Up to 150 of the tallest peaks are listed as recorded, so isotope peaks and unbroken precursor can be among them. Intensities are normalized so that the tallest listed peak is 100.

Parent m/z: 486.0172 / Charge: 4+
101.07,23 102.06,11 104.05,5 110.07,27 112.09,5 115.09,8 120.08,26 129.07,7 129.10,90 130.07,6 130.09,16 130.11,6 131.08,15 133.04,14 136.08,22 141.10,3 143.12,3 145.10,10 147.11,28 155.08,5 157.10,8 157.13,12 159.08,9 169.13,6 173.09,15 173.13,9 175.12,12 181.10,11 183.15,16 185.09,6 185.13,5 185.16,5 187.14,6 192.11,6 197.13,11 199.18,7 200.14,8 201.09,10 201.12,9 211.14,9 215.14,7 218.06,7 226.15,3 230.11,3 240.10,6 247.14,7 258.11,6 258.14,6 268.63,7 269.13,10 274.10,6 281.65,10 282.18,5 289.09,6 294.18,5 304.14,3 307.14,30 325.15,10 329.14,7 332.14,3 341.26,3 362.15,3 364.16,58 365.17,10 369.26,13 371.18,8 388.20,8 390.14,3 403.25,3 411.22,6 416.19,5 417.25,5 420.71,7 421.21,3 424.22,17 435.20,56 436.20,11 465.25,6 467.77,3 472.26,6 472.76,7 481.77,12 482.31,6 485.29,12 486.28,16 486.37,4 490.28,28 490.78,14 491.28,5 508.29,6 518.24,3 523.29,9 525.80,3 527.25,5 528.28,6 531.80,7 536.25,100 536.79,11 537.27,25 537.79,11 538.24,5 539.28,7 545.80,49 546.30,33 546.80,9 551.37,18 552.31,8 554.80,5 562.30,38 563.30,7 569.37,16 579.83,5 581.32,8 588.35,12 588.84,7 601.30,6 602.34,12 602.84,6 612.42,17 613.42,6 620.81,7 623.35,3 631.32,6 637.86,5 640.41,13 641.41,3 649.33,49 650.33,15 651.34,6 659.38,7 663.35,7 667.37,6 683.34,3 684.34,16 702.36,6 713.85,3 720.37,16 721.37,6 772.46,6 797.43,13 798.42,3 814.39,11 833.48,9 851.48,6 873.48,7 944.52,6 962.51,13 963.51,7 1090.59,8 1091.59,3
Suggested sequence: [+42.0106]-KGDVKPLAEQIAITAGC[+57.0215]K (98%)
Molecular formula: C84H145N23O27S; Cleavages seen: 9 of 17; From protein: Liver carboxylesterase 1 (CES1, P23141); Residues: 258-275; Organism: Homo sapiens
Assigned peaks:
- Q immonium, 101.07
- E immonium, 102.06
- y1-H2O, 129.10
- y1-NH3, 130.09
- y1-H2O isotope, 130.11
- C(cam) immonium, 133.04
- a1, 143.12
- y1, 147.11
- a2, 200.14
- int. TAG, 230.11
- y5^2, 268.63
- int. PLA, 282.18
- int. AGC[+57.0215], 289.09
- y2, 307.14
- b3-H2O, 325.15
- int. AEQ, 329.14
- y3, 364.16
- y3 isotope, 365.17
- int. TAGC[+57.0215], 390.14
- int. PLAE, 411.22
- b8-H2O^2, 417.25
- b4-H2O, 424.22
- y4, 435.20
- y4 isotope, 436.20
- y9-H2O^2, 472.26
- y9-H2O^2 isotope, 472.76
- y5-H2O, 518.24
- y5, 536.25
- y10-NH3^2, 537.27
- int. PLAEQ, 539.28
- b10-H2O^2, 545.80
- b10-H2O^2 isotope, 546.30
- b10-H2O^2 2nd isotope, 546.80
- b5-H2O, 552.31
- b10^2, 554.80
- b11-H2O^2, 602.34
- b11-H2O^2 isotope, 602.84
- y6-H2O, 631.32
- b12-H2O^2, 637.86
- y6, 649.33
- y6 isotope, 650.33
- y6 2nd isotope, 651.34
- b6, 667.37
- y7-H2O, 702.36
- y7, 720.37
- b8-H2O, 833.48
- b10-H2O, 1090.59
- b10-H2O isotope, 1091.59

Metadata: Origin (species): Homo sapiens. Experimental condition: material: liver tissue; method: LC-MS/MS, Q Exactive HF. Proteolytic enzyme: trypsin. The data were collected using HCD fragmentation.